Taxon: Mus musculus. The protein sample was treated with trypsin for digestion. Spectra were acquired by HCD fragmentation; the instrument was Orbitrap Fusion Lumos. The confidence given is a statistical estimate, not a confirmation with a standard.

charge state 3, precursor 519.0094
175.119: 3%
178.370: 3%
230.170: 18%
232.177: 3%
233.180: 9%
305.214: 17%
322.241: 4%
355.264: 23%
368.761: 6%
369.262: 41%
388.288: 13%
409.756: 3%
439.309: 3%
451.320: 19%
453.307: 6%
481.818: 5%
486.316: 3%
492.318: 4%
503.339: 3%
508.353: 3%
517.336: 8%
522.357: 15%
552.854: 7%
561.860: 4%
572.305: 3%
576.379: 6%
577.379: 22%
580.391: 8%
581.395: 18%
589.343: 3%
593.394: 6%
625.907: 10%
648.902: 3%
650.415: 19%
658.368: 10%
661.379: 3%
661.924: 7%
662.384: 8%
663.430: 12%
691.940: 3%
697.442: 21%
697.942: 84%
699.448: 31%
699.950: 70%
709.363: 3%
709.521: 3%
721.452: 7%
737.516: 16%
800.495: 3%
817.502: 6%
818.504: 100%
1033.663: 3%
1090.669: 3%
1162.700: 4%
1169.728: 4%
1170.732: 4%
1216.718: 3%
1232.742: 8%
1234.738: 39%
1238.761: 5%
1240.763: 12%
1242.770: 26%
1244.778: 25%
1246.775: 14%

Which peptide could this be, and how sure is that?
(tmtpro)-K(tmtpro)PAGAAK(tmtpro), high, 99%

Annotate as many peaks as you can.
y1: 451.320
y2: 522.357
y3: 593.394
y4: 650.415
y5: 721.452
y6: 818.504
y6²⁺: 409.756
b1: 737.516
b1²⁺: 369.262
b3²⁺: 453.307
b4²⁺: 481.818
b5: 1033.663
b5²⁺: 517.336
b6²⁺: 552.854
a1: 709.521
cleaved tag: 305.214

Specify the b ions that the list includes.
b1, b3, b4, b5 and b6.

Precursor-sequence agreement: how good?
By calculation the m/z is 519.0098, which means an error of -0.7 ppm.